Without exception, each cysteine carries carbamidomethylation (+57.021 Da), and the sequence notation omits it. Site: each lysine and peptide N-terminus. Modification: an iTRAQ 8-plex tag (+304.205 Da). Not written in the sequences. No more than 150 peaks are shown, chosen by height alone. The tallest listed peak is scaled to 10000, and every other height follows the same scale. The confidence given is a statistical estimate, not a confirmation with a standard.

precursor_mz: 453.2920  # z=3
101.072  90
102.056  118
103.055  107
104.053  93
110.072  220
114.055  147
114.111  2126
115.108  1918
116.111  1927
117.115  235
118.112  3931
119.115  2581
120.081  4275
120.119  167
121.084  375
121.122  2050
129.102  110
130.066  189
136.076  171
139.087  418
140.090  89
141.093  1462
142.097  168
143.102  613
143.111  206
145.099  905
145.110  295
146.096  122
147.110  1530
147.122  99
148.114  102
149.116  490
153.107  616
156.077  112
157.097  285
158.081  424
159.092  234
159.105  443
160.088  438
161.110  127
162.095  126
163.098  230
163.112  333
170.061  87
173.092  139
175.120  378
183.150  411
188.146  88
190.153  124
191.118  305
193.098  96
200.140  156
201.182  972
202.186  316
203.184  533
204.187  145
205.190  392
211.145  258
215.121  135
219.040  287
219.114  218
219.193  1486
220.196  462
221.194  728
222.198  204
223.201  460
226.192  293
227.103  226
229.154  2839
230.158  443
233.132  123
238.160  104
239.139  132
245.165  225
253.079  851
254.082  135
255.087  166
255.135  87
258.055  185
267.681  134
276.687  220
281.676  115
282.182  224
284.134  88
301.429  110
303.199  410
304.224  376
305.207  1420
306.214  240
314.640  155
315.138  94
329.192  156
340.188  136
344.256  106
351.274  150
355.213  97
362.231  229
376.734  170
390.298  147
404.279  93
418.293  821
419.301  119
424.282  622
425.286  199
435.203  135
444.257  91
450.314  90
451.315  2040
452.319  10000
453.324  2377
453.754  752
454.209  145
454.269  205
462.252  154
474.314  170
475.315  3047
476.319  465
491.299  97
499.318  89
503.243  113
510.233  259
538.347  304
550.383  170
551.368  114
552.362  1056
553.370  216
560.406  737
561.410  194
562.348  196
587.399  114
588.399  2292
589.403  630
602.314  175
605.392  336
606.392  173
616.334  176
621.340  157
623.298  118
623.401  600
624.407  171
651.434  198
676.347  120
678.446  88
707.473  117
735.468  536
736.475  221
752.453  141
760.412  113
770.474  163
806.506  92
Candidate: LGIFATK
Certainty: almost certain
Molecular formula: C50[13C]14H108N14[15N]2O15
Theoretical neutral mass: 1356.8590 Da
Matched intensity: 37%
Bond coverage: 6 of 6
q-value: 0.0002
Species: Penaeus vannamei
Residues the ladder does not order: none
Identified fragments:
451.315,y1
552.362,y2
276.687,y2++
623.401,y3
770.474,y4
418.293,b1
475.315,b2
588.399,b3
735.468,b4
806.506,b5
267.681,y2-H2O++
605.392,y3-H2O
303.199,y3-H2O++
752.453,y4-H2O
376.734,y4-H2O++
390.298,a1
560.406,a3
707.473,a4
114.111,reporter
115.108,reporter
116.111,reporter
117.115,reporter
118.112,reporter
119.115,reporter
120.119,reporter
121.122,reporter
476.319,b2 isotope
553.370,y2 isotope
561.410,a3 isotope
589.403,b3 isotope
606.392,y3-H2O isotope
624.407,y3 isotope
736.475,b4 isotope

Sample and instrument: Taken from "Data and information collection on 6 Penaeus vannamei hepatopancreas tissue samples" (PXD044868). Sample organism: Penaeus vannamei. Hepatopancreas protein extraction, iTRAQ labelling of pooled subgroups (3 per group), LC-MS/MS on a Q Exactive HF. Conditions of this sample: material: hepatopancreas; treatment: white spot syndrome virus infection; time: 12 h post infection. The proteins underwent trypsin digestion. Instrument for these spectra: Q Exactive HF.